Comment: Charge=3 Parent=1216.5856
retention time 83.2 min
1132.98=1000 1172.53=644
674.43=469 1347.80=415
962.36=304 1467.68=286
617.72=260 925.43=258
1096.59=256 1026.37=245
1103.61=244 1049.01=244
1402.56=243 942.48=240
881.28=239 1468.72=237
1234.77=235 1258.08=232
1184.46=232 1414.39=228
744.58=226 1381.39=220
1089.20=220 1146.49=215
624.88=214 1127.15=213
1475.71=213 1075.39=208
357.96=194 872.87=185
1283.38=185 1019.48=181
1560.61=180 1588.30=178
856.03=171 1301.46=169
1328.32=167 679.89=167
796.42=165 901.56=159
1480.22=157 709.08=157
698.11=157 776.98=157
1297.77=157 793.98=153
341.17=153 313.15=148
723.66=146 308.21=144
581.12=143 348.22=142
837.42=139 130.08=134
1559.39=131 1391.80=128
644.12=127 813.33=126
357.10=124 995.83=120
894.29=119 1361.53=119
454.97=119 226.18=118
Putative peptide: VGGNRQSAGDFEEVLNSAANASATEPLTEKNLETQ
Certainty: probable, 90%
Elemental formula: C151H243N45O60; Matched intensity: 25%; Neutral mass: 3646.735 Da; Order not fixed by the main ion series: V1-D10, F11-E13, L15-N16, A18-A21, S22-A23, T28-Q35
Ions assigned: 962.36 is y8+, 1075.39 is y9+, 1172.53 is y10+, 1301.46 is y11+, 1402.56 is y12+, 1560.61 is y14+, 942.48 is b10+, 1347.80 is b13+, 674.43 is b13++, 723.66 is b14++, 837.42 is b16++, 881.28 is b17++

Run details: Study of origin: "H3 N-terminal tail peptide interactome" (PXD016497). Organism(s): Xenopus laevis. Recorded for this sample: material: egg extract; extract: biotinylated H3.3 N-terminal tail peptide pull-down, streptavidin beads. The protease here was trypsin. Instrument: Orbitrap Fusion, HCD. Expect fragment mass errors of up to 0.5 m/z.